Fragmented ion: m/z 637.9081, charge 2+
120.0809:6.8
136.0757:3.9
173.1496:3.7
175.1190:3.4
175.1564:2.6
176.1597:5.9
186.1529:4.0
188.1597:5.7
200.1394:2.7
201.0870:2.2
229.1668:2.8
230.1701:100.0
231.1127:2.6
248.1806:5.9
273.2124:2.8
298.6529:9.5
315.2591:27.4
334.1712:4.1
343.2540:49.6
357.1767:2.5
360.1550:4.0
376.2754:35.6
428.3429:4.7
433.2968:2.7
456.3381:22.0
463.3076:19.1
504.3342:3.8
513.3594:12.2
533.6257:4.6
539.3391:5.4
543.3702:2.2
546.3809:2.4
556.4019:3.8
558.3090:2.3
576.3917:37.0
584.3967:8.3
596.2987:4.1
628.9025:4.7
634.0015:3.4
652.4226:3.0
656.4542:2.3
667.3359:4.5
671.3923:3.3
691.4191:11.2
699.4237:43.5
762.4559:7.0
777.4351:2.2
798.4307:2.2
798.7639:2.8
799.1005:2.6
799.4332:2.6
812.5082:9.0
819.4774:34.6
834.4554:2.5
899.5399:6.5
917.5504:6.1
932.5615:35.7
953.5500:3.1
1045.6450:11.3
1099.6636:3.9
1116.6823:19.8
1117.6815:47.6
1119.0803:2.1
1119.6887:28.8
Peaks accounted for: 376.2754 y1 +K(tmt), 463.3076 y2 +S, 576.3917 y3 +L, 691.4191 y4 +D, 762.4559 y5 +A, 819.4774 y6 +G, 932.5615 y7 +L, 343.2540 b1 +(tmt)-L, 456.3381 b2 +L, 513.3594 b3 +G, 584.3967 b4 +A, 699.4237 b5 +D, 812.5082 b6 +L, 899.5399 b7 +S, 315.2591 a1, 428.3429 a2, 556.4019 a4, 628.9025 precursor-H2O²⁺, 357.1767 internal LGAD, 230.1701 tag ion
Likeliest peptide: (tmt)-LLGADLSK(tmt)
Conf.: near certain, 99%
Error: +0.4 ppm
Intensity explained: 65%
Bond coverage: 7 of 7
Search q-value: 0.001
Protein: tRNA (cytosine(34)-C(5))-methyltransferase (Nsun2, Q9W4M9)
Protein positions: 670-677
Organism: Drosophila melanogaster
Precursor neutral mass: 1273.802 Da
Order not fixed by the main ion series: none

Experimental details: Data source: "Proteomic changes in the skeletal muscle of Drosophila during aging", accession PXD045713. Species of origin: Drosophila melanogaster. Sample details: run type: fraction series; strain: w1118; material: thorax (skeletal muscle), male; mixed conditions: age 1 week and 8 weeks; fraction: 7. Proteolysis: trypsin. Spectra were acquired by HCD fragmentation; the instrument was Orbitrap Fusion.